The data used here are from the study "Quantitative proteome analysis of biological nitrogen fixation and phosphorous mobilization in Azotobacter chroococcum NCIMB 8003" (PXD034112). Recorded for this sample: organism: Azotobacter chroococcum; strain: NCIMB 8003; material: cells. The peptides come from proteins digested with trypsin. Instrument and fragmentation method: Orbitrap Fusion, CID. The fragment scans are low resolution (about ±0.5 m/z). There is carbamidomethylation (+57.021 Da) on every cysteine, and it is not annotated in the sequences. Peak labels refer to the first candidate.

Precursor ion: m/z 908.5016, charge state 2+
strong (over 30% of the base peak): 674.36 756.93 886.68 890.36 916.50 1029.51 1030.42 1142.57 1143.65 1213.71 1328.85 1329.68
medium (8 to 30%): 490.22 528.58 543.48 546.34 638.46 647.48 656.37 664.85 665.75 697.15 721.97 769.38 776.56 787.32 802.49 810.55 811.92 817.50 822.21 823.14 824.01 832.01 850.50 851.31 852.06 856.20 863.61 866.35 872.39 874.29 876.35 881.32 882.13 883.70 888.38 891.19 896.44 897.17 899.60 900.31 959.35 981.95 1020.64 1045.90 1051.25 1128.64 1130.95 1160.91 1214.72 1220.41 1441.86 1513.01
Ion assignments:
546.34: y5
656.37: y6-H2O or b7-H2O
664.85: y12^2
674.36: y6 or b7
756.93: y14^2
769.38: b8-H2O
787.32: b8
802.49: y7
899.60: p-H2O^2
916.50: y8
1029.51: y9
1030.42: y9 iso1
1142.57: y10 or b11
1213.71: y11
1214.72: y11 iso1
1328.85: y12
1329.68: y12 iso1
1441.86: y13
Peptide call: TAMAIDAIINQKNSGIR
Match confidence: 0.99
Mods: none | Molecular formula: C76H134N24O25S | Precursor error: +11.8 ppm | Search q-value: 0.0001 | Observed mass: 1814.989 Da